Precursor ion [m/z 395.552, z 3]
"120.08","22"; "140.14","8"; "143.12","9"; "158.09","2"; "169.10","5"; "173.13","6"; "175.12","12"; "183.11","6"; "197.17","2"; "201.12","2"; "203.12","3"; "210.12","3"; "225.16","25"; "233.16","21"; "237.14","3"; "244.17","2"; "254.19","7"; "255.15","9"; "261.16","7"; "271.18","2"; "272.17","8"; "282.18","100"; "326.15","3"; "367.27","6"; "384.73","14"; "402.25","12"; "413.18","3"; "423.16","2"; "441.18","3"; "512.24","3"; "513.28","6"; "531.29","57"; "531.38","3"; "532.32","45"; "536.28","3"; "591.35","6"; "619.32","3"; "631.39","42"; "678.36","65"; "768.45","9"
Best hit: IDSTHVFIPR (prob. 0.98)
Modifications: none
Share of listed intensity explained: 32%
Cleavages seen: 6 of 9
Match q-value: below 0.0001
Source protein: Cyclin-dependent kinase 2-interacting protein (LOC113498543, A0A7E5W180)
Measured neutral mass: 1183.634 Da
Residues the ladder does not order: D2-T4, F7-I8
Peak identities:
"120.08","22" "immonium F"; "140.14","8" "?"; "143.12","9" "?"; "158.09","2" "y1-17"; "169.10","5" "?"; "173.13","6" "?"; "175.12","12" "y1"; "183.11","6" "?"; "197.17","2" "?"; "201.12","2" "a2"; "203.12","3" "?"; "210.12","3" "?"; "225.16","25" "?"; "233.16","21" "?"; "237.14","3" "?"; "244.17","2" "?"; "254.19","7" "?"; "255.15","9" "y2-17"; "261.16","7" "?"; "271.18","2" "?"; "272.17","8" "y2"; "282.18","100" "?"; "326.15","3" "internal STH"; "367.27","6" "?"; "384.73","14" "y6^2+"; "402.25","12" "?"; "413.18","3" "?"; "423.16","2" "?"; "441.18","3" "internal DSTH"; "512.24","3" "?"; "513.28","6" "?"; "531.29","57" "?"; "531.38","3" "?"; "532.32","45" "y4"; "536.28","3" "y9^2+"; "591.35","6" "?"; "619.32","3" "?"; "631.39","42" "y5"; "678.36","65" "?"; "768.45","9" "y6"

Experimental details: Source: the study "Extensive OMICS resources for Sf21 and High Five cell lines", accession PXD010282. The study's record names Spodoptera frugiperda and Trichoplusia ni. Sample conditions: strain: High Five; material: cells; extract: tryptic peptides, high pH reversed-phase prefractionated; method: MaxQuant Andromeda peak list, HCD FTMS. enzyme=trypsin. Fragment peaks have been charge-reduced to 1+ wherever their charge could be determined.